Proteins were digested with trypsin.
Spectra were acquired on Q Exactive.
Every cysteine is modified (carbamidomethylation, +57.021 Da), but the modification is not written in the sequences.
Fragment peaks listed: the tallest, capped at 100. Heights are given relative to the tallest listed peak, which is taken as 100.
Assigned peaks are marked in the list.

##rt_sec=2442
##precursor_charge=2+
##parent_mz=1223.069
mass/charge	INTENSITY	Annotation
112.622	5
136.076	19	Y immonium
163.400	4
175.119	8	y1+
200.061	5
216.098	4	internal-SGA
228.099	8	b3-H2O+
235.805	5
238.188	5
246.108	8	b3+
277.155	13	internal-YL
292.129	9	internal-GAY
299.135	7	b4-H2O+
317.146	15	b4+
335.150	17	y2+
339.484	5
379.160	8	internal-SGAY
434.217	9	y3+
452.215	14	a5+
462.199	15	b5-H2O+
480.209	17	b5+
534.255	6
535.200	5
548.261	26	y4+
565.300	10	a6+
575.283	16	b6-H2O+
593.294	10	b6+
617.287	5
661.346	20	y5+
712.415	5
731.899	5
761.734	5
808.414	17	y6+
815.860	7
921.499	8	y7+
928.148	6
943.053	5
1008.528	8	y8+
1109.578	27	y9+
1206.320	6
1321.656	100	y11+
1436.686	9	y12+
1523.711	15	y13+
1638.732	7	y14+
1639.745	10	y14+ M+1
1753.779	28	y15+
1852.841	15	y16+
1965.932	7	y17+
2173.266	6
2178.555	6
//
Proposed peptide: TSGAYLVDDSDPDTSLFINVCR
Estimated confidence: confident, 99%
PTMs: only the fixed ones; Backbone bonds with an ion: 18 of 21; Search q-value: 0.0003